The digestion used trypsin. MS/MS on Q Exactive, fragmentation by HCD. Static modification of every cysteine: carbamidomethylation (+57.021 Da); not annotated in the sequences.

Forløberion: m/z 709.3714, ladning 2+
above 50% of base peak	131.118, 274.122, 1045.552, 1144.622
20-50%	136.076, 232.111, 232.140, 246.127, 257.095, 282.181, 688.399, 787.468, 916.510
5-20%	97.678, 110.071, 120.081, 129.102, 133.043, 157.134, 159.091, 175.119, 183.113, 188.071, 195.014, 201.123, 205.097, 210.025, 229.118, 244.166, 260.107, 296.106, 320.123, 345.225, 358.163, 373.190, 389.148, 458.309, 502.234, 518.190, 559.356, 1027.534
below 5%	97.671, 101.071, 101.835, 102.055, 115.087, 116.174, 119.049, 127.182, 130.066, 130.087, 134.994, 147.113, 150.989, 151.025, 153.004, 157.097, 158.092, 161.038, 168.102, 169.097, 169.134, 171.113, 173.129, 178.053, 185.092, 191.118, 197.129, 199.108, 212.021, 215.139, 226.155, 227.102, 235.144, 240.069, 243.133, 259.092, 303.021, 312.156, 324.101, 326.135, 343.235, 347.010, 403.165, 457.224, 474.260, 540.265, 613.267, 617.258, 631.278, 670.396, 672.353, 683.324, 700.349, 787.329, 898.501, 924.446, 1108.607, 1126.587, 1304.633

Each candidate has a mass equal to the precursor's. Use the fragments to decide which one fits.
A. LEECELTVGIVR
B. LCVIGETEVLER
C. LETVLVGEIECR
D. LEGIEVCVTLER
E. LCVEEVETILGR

E

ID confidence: 99%
Fragment ions: 175.119 y1, 232.140 y2, 345.225 y3, 458.309 y4, 559.356 y5, 688.399 y6, 787.468 y7, 916.510 y8, 1045.552 y9, 1144.622 y10, 274.122 b2, 373.190 b3, 502.234 b4, 631.278 b5, 158.092 y1-NH3, 898.501 y8-H2O, 1027.534 y9-H2O, 613.267 b5-H2O, 246.127 a2, 171.113 int LG, 197.129 int TI-H2O, 201.123 int VE-CO, 215.139 int TI, 229.118 int VE, 232.111 int CV-CO, 259.092 int EE, 260.107 int CV, 358.163 int VEE, 389.148 int CVE, 518.190 int CVEE, 102.055 imm(E), 133.043 imm(C(cam))